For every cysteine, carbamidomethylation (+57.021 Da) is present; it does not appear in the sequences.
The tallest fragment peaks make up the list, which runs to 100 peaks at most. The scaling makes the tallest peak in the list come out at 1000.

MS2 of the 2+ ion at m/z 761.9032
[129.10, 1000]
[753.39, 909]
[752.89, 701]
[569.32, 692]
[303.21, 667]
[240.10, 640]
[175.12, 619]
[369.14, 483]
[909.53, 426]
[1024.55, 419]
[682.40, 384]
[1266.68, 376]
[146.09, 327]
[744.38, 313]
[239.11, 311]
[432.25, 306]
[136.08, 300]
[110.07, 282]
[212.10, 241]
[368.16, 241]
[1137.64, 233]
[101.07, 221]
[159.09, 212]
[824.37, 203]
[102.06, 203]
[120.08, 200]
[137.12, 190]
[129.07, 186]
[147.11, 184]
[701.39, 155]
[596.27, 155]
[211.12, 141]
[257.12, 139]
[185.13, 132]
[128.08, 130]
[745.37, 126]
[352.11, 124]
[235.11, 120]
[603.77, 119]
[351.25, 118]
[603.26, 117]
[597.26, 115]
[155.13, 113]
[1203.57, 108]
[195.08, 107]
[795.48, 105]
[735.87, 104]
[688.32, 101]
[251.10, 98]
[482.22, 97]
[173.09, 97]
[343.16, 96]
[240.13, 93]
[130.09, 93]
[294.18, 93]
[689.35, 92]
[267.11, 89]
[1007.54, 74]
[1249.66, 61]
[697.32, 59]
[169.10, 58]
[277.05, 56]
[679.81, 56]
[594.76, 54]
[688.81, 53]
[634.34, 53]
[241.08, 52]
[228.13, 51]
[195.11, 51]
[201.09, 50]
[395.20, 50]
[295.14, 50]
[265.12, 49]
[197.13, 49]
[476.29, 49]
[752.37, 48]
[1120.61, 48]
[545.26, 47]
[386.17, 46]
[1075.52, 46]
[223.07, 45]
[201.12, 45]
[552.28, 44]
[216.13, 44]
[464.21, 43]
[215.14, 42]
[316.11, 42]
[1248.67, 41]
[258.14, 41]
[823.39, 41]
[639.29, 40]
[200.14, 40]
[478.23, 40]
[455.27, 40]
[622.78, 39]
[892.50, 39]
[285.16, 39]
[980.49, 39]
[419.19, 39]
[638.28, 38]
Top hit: QQELDNLLHEKR
Certainty: very high
Modifications: none
Molecular formula: C64H107N21O22
Precursor error: +1.2 ppm
Explained intensity: 60%
Protein match: Transducin beta-like protein 3 (TBL3, Q12788)
Organism: Homo sapiens
Precursor neutral mass: 1521.792 Da
Matched peaks: {"a1": 101.07, "imm. E": 102.06, "imm. H": 110.07, "y1": 175.12, "int NL-CO": 200.14, "int NL": 228.13, "b2-H2O": 239.11, "b2-NH3": 240.10, "int EK-H2O": 240.13, "b2": 257.12, "int EK": 258.14, "int HE": 267.11, "y2": 303.21, "int LDN": 343.16, "b3-H2O": 368.16, "b3-NH3": 369.14, "b3": 386.17, "int HEK": 395.20, "y3": 432.25, "y7^2": 455.27, "b4-NH3": 482.22, "y4-NH3": 552.28, "y4": 569.32, "b5-H2O": 596.27, "b5-NH3": 597.26, "y5": 682.40, "y11-NH3^2": 689.35, "parent-H2O^2": 752.89, "parent-NH3^2": 753.39, "y6": 795.48, "b7-H2O": 823.39, "b7-NH3": 824.37, "y7-NH3": 892.50, "y7": 909.53, "y8-NH3": 1007.54, "y8": 1024.55, "y9-NH3": 1120.61, "y9": 1137.64, "b10-NH3": 1203.57, "y10-H2O": 1248.67, "y10-NH3": 1249.66, "y10": 1266.68}

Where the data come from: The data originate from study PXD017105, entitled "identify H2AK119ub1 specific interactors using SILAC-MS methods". Sample species: Homo sapiens. Sample details: strain: HEK293T; material: nuclear extract pull-down; extract: mononucleosome pull-down, in-gel digest; bait: H2AK119ub1 mononucleosome and unmodified H2A mononucleosome mixed. The digest was prepared with trypsin. Acquired on Q Exactive with HCD.